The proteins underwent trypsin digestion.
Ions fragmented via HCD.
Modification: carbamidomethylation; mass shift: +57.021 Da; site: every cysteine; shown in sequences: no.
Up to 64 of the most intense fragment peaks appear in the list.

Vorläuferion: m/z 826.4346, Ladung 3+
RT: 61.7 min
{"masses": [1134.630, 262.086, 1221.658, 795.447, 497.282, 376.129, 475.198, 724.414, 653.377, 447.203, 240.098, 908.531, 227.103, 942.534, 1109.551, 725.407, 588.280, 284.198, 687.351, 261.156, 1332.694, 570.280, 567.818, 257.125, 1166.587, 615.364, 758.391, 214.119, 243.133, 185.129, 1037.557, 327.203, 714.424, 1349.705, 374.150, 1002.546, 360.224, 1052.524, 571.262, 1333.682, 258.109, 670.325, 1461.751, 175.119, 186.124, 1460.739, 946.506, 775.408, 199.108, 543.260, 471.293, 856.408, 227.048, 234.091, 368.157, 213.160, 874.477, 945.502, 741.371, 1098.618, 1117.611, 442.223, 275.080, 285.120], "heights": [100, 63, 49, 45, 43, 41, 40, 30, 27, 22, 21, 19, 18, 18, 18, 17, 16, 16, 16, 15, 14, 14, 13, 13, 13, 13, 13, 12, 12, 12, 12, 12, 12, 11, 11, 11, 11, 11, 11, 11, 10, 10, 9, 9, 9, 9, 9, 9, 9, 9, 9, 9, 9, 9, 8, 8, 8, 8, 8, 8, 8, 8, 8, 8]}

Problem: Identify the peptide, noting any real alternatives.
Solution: TCNVLVALEQQSPEIAAGVHVNK (99%)

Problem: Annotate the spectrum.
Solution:
m/z 185.129: internal AL
m/z 186.124: internal NV-CO
m/z 199.108: internal PE-CO
m/z 213.160: internal VL
m/z 214.119: internal NV
m/z 227.103: internal PE
m/z 234.091: a2
m/z 240.098: internal EQ-H2O
m/z 243.133: internal LE
m/z 257.125: internal QQ
m/z 258.109: internal EQ
m/z 261.156: y2
m/z 262.086: b2
m/z 275.080: internal CN
m/z 284.198: internal LVA
m/z 327.203: internal NVL
m/z 360.224: y3
m/z 374.150: internal CNV
m/z 376.129: b3
m/z 447.203: a4
m/z 475.198: b4
m/z 497.282: y4
m/z 567.818: y11²⁺
m/z 571.262: b5-NH3
m/z 588.280: b5
m/z 653.377: y6
m/z 670.325: b6-NH3
m/z 687.351: b6
m/z 724.414: y7
m/z 758.391: b7
m/z 795.447: y8
m/z 908.531: y9
m/z 945.502: y18²⁺
m/z 1117.611: y11-NH3
m/z 1134.630: y11
m/z 1221.658: y12
m/z 1332.694: y13-NH3
m/z 1349.705: y13
m/z 1460.739: y14-NH3
m/z 1461.751: y14-NH3 iso1

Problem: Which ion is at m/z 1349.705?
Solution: The ion y13 gives the peak at m/z 1349.705; it corresponds to the last 13 residues (QSPEIAAGVHVNK), charge 1+.

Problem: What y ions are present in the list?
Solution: y2, y3, y4, y6, y7, y8, y9, y11, y12, y13 and y18.

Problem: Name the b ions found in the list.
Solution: b2, b3, b4, b5, b6 and b7.